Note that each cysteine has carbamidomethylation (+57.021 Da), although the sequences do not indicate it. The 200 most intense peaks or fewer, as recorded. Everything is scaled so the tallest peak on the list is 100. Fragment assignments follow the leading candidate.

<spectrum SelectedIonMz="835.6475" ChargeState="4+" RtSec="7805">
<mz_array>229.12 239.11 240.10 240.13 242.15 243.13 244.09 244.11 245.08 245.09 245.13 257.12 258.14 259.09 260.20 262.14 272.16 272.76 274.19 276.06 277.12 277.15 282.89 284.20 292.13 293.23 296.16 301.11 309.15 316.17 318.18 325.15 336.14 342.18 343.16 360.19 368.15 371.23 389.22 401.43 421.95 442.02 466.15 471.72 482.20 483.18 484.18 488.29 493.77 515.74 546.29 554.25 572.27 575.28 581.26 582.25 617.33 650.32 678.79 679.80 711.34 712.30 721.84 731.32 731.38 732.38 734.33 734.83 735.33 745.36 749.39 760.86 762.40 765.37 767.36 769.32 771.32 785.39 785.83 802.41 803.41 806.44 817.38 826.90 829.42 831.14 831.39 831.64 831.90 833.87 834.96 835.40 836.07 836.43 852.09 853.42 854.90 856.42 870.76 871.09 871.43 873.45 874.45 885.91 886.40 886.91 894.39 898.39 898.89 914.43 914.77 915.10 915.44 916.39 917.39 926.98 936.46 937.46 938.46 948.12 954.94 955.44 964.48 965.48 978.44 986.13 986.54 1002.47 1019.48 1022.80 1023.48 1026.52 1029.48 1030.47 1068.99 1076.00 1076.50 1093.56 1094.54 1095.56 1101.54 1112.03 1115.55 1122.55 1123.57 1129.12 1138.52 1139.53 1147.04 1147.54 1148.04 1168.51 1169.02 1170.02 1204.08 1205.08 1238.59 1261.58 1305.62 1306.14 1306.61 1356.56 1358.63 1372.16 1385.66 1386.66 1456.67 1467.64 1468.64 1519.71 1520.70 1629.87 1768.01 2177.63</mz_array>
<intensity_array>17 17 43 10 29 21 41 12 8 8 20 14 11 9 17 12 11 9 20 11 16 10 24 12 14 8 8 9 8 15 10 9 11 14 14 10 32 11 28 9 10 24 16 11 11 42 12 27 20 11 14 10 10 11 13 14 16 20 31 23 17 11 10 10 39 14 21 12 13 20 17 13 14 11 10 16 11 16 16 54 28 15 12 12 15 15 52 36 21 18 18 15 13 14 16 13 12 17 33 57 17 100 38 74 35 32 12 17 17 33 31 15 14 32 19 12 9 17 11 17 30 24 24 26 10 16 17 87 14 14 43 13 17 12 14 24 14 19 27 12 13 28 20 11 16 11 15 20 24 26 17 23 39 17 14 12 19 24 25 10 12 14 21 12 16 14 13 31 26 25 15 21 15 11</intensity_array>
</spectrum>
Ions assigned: y(4) at 488.29 | y(5) +E at 617.33 | y(6) +N at 731.38 | y(7) +A at 802.41 | y(8) +A at 873.45 | y(9) +I at 986.54 | y(9) 2+ at 493.77 | y(11) +CD at 1261.58 | y(14) 2+ +FEE at 833.87 | y(15) 2+ +E at 898.39 | y(16) 2+ +I at 954.94 | y(18) 2+ +NK at 1076.00 | y(20) 2+ +AA at 1147.04 | y(23) 2+ +GFL at 1305.62 | y(23) 3+ at 870.76 | y(24) 3+ +M at 914.43 | b(2) +QQ at 257.12 | y(7)-NH3 at 785.39 | y(8)-NH3 at 856.42 | y(20)-NH3 2+ at 1138.52 | b(2)-H2O at 239.11 | b(2)-NH3 at 240.10 | b(3)-NH3 at 368.15 | b(4)-H2O at 482.20 | b(4)-NH3 at 483.18 | b(5)-H2O at 581.26 | b(5)-NH3 at 582.25 | b(6)-H2O at 712.30 | b(7)-H2O at 769.32 | b(8)-H2O at 916.39 | b(9)-H2O at 1029.48 | b(20)-H2O 2+ at 1168.51 | b(20)-NH3 2+ at 1169.02 | precursor-H2O 4+ at 831.14 | precursor-NH3 4+ at 831.39 | int. DI at 229.12 | int. IE at 243.13 | int. QD at 244.09 | int. EE at 259.09 | int. CD at 276.06 | int. EF at 277.12 | int. GFL at 318.18 | int. MGF at 336.14 | int. QDV at 343.16 | int. KIE at 371.23 | int. GFLA at 389.22 | int. QD iso1 at 245.09 | b(4)-NH3 iso1 at 484.18 | y(6) iso1 at 732.38 | y(7) iso1 at 803.41 | precursor-NH3 4+ iso1 at 831.64 | precursor-NH3 4+ iso2 at 831.90 | y(23) 3+ iso1 at 871.09 | y(23) 3+ iso2 at 871.43 | y(8) iso1 at 874.45 | y(15) 2+ iso1 at 898.89 | y(24) 3+ iso1 at 914.77 | y(24) 3+ iso2 at 915.10 | b(8)-H2O iso1 at 917.39 | y(16) 2+ iso1 at 955.44 | y(18) 2+ iso1 at 1076.50 | y(20) 2+ iso1 at 1147.54 | y(20) 2+ iso2 at 1148.04
Call: QQQDVMGFLAANKIEFEECDIAANEANRK
Certainty: very strong
Formula: C141H223N41O49S2
Mass error: -1.5 ppm
Backbone bonds with an ion: 15 of 28
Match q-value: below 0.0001
Taxon: Sparus aurata
Precursor neutral mass: 3338.561 Da
Order taken from the database: Q3-V5, G7-L9, N12-K13, F16-E18, C19-D20, A26-K29

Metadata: Species: Sparus aurata. Sample details: material: skin mucus; treatment: hypoxia. The peptides come from proteins digested with trypsin. Data were collected on Q Exactive.